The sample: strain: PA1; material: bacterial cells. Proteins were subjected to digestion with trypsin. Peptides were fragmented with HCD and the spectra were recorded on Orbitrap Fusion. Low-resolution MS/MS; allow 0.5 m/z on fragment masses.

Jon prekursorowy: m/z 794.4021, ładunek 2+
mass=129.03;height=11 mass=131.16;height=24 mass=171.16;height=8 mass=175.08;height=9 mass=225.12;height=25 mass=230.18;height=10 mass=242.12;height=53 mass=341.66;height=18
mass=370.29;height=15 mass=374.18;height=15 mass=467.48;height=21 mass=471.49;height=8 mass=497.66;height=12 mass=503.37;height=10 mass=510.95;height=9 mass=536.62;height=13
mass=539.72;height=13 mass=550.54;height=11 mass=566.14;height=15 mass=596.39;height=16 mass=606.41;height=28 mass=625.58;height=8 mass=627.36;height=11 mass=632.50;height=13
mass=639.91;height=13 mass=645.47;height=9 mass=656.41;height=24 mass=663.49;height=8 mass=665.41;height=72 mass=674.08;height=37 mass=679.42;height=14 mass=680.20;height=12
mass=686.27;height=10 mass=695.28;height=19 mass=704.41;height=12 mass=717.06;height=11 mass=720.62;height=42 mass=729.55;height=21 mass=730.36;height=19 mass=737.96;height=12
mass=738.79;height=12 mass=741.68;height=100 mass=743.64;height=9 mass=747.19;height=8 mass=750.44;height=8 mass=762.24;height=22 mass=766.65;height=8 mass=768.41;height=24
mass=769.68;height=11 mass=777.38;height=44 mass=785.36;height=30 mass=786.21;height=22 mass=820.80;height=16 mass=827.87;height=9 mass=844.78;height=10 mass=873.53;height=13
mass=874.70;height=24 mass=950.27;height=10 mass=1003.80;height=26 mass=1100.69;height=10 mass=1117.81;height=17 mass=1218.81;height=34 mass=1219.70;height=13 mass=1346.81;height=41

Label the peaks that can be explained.
y1 175.08; b2 242.12; b3 370.29; b4 471.49; y4 503.37; y5 632.50; y11++ 674.08; y12++ 737.96; parent-H2O++ 785.36; y7 874.70; y8 1003.80; y9-NH3 1100.69; y9 1117.81; y10 1218.81; y10 isotope 1219.70; y11 1346.81

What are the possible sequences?
LQQTNEELEEKAR (99%)

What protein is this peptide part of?
histidine kinase (KEC54_09565, A0AAX3WLS2), residues 1199 to 1211 (not unique: other genes encoding it, 1).